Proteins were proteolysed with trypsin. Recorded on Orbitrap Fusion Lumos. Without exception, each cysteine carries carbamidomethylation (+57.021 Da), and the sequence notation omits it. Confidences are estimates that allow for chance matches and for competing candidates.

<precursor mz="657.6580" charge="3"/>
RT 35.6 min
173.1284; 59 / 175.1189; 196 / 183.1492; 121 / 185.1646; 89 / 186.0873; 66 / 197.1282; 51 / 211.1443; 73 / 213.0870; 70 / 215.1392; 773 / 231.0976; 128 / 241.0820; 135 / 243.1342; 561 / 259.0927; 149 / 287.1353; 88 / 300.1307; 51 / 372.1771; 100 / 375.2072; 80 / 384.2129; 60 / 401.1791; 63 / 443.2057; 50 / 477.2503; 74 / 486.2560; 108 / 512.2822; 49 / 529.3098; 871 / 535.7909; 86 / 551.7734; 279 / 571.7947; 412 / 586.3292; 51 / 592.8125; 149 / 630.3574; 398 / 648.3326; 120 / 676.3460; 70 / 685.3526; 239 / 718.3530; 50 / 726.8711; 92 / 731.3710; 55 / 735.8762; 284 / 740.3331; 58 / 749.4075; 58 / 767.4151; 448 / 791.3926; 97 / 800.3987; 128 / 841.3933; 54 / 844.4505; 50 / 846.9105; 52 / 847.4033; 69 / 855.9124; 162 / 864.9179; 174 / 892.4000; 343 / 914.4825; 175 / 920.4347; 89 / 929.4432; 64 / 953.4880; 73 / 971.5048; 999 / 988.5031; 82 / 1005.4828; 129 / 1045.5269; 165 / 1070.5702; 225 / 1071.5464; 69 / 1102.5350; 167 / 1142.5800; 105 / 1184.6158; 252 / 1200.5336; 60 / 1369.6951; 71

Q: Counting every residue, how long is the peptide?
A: It contains 18 residues.

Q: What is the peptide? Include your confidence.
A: LEEETGQNVGFHTPGSLR (99%)

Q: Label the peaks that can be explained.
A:
mz,ion
175.1189,y_1
186.0873,int(GQ)
213.0870,int(ET-18)
215.1392,a_2
231.0976,int(ET)
241.0820,int(EE-18)
243.1342,b_2
259.0927,int(EE)
287.1353,int(TGQ)
300.1307,int(GQN)
372.1771,b_3
375.2072,y_7-18(2+)
384.2129,y_7(2+)
401.1791,int(TGQN)
443.2057,int(GFHT)
477.2503,y_9-18(2+)
486.2560,y_9(2+)
512.2822,y_5-17
529.3098,y_5
535.7909,y_10(2+)
592.8125,y_11(2+)
630.3574,y_6
648.3326,y_12-17(2+)
676.3460,y_13-18(2+)
685.3526,y_13(2+)
726.8711,y_14-18(2+)
735.8762,y_14(2+)
749.4075,y_7-18
767.4151,y_7
791.3926,y_15-18(2+)
800.3987,y_15(2+)
855.9124,y_16-18(2+)
864.9179,y_16(2+)
914.4825,y_8
920.4347,y_17-18(2+)
929.4432,y_17(2+)
953.4880,y_9-18
971.5048,y_9
1070.5702,y_10
1184.6158,y_11
1369.6951,y_13

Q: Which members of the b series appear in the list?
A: b2 and b3.

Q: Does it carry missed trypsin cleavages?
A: Zero.